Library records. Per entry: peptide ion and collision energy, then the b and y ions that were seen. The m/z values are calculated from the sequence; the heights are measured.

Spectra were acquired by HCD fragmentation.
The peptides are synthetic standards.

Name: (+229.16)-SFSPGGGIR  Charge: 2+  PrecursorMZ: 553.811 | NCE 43
819.420 <42> [b7], 790.421 <17> [y8], 762.398 <16> [b6], 705.377 <8> [b5], 643.352 <15> [y7],
556.320 <36> [y6], 551.303 <68> [b3], 464.271 <39> [b2], 459.267 <6> [y5], 402.246 <6> [y4],
345.224 <5> [y3], 317.202 <46> [b1], 288.203 <6> [y2], 278.664 <3> [y6(2+)], 175.119 <100> [y1]

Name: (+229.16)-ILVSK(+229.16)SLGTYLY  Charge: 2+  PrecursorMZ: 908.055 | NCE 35
1472.856 <11> [y11], 1359.772 <11> [y10], 1357.882 <4> [b9], 1260.704 <19> [y9], 1256.834 <4> [b8],
1173.672 <6> [y8], 1086.729 <5> [b6], 999.697 <6> [b5], 817.518 <54> [b11(2+)], 760.976 <92> [b10(2+)],
679.445 <100> [b9(2+)], 642.439 <10> [b4], 628.921 <40> [b8(2+)], 600.410 <29> [b7(2+)], 555.407 <30> [b3],
543.868 <31> [b6(2+)], 456.338 <48> [b2], 343.254 <56> [b1], 295.165 <7> [y2], 182.081 <2> [y1]

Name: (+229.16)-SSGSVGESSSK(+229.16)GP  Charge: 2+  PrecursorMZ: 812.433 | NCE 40
1307.664 <21> [y12], 1220.632 <14> [y11], 1163.611 <9> [y10], 1094.516 <20> [b10], 1007.484 <26> [b9],
977.510 <50> [y8], 920.452 <37> [b8], 833.420 <63> [b7], 791.446 <51> [y6], 754.901 <46> [b12(2+)],
726.391 <54> [b11(2+)], 647.356 <47> [b5], 617.382 <40> [y4], 548.288 <100> [b4], 530.350 <49> [y3],
461.256 <30> [b3], 404.234 <33> [b2], 317.202 <68> [b1]

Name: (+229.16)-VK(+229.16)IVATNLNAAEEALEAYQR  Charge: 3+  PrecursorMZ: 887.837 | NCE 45
1364.644 <9> [y12], 1250.601 <12> [y11], 1184.777 <12> [b7], 1179.564 <17> [y10], 1108.527 <18> [y9],
1070.734 <6> [b6], 979.484 <24> [y8], 969.686 <20> [b5], 898.649 <31> [b4], 850.442 <36> [y7],
799.581 <35> [b3], 779.405 <16> [y6], 741.974 <9> [b10(2+)], 706.456 <19> [b9(2+)], 686.497 <57> [b2],
666.321 <19> [y5], 649.434 <17> [b8(2+)], 592.892 <90> [b7(2+)], 537.278 <64> [y4], 535.871 <45> [b6(2+)],
485.347 <80> [b5(2+)], 466.241 <15> [y3], 449.828 <100> [b4(2+)], 400.294 <96> [b3(2+)], 343.752 <79> [b2(2+)],
329.239 <46> [b1], 303.178 <14> [y2], 175.119 <74> [y1]

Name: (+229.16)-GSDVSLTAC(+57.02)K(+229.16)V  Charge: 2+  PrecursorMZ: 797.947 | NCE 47
1007.576 <3> [y7], 960.520 <3> [b8], 889.483 <7> [b7], 807.460 <5> [y5], 788.435 <10> [b6],
706.412 <6> [y4], 675.351 <31> [b5], 635.375 <10> [y3], 588.319 <21> [b4], 489.251 <100> [b3],
475.344 <8> [y2], 374.224 <9> [b2], 287.192 <11> [b1]

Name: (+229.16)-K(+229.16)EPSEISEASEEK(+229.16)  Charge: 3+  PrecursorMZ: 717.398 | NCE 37
1563.759 <2> [y12], 1434.716 <10> [y11], 1358.757 <4> [b8], 1229.714 <3> [b7], 1142.682 <4> [b6],
1121.589 <8> [y8], 1029.598 <16> [b5], 1008.505 <39> [y7], 921.473 <14> [y6], 900.555 <4> [b4],
887.959 <6> [b12(2+)], 823.438 <7> [b11(2+)], 792.430 <35> [y5], 758.917 <8> [b10(2+)], 721.393 <47> [y4],
716.471 <11> [b2], 715.401 <24> [b9(2+)], 679.882 <53> [b8(2+)], 634.361 <22> [y3], 615.361 <33> [b7(2+)],
587.428 <10> [b1], 571.845 <37> [b6(2+)], 515.303 <100> [b5(2+)], 505.318 <29> [y2], 450.781 <12> [b4(2+)],
407.265 <3> [b3(2+)], 376.276 <36> [y1], 358.739 <29> [b2(2+)], 294.218 <5> [b1(2+)]

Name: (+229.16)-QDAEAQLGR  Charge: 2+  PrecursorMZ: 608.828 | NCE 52
872.431 <4> [b6], 859.427 <3> [y8], 744.373 <34> [b5], 673.335 <77> [b4], 544.293 <54> [b3],
473.256 <100> [b2], 358.229 <33> [b1], 345.224 <13> [y3], 232.140 <20> [y2], 175.119 <68> [y1]

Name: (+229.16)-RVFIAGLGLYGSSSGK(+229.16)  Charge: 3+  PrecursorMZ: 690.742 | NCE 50
1043.656 <54> [b8], 986.635 <18> [b7], 914.478 <11> [y7], 873.551 <100> [b6], 816.529 <21> [b5],
751.415 <54> [y6], 745.492 <24> [b4], 694.393 <23> [y5], 632.408 <34> [b3], 607.361 <47> [y4],
522.332 <48> [b8(2+)], 520.329 <67> [y3], 493.821 <22> [b7(2+)], 485.340 <15> [b2], 437.279 <89> [b6(2+)],
433.297 <95> [y2], 408.768 <36> [b5(2+)], 386.271 <57> [b1], 376.276 <60> [y1], 373.250 <20> [b4(2+)],
316.708 <30> [b3(2+)], 243.174 <8> [b2(2+)], 193.639 <27> [b1(2+)]

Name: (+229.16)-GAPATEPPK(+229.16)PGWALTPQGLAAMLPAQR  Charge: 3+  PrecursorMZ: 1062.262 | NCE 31
1878.005 <19> [y18], 1723.931 <3> [y16], 1537.852 <12> [y15], 1466.815 <14> [y14], 1414.278 <39> [y25(2+)],
1357.759 <15> [b23(2+)], 1353.731 <22> [y13], 1330.233 <8> [y23(2+)], 1307.772 <13> [b9], 1301.217 <10> [b22(2+)],
1252.683 <69> [y12], 1235.697 <13> [b21(2+)], 1215.188 <100> [y21(2+)], 1200.178 <6> [b20(2+)], 1166.662 <5> [y20(2+)],
1164.659 <7> [b19(2+)], 1118.135 <4> [y19(2+)], 1108.117 <4> [b18(2+)], 1079.607 <8> [b17(2+)], 1027.572 <8> [y10],
967.051 <80> [b15(2+)], 939.506 <11> [y18(2+)], 916.527 <42> [b14(2+)], 859.985 <31> [b13(2+)], 857.466 <8> [y8],
853.462 <3> [b7], 824.467 <21> [b12(2+)], 786.429 <6> [y7], 756.409 <55> [b6], 731.427 <9> [b11(2+)],
715.392 <4> [y6], 654.390 <54> [b9(2+)], 627.366 <8> [b5], 626.845 <5> [y12(2+)], 584.352 <6> [y5],
526.319 <4> [b4], 471.267 <15> [y4], 358.229 <26> [b2], 287.192 <4> [b1], 175.119 <4> [y1]

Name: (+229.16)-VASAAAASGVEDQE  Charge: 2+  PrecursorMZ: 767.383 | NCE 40
1258.648 <1> [b12], 1143.621 <2> [b11], 1014.578 <6> [b10], 915.510 <23> [b9], 858.488 <17> [b8],
771.456 <38> [b7], 700.419 <87> [b6], 629.382 <100> [b5], 558.345 <51> [b4], 487.308 <24> [b3],
400.276 <21> [b2], 391.146 <2> [y3], 329.239 <21> [b1], 276.119 <6> [y2], 148.060 <4> [y1]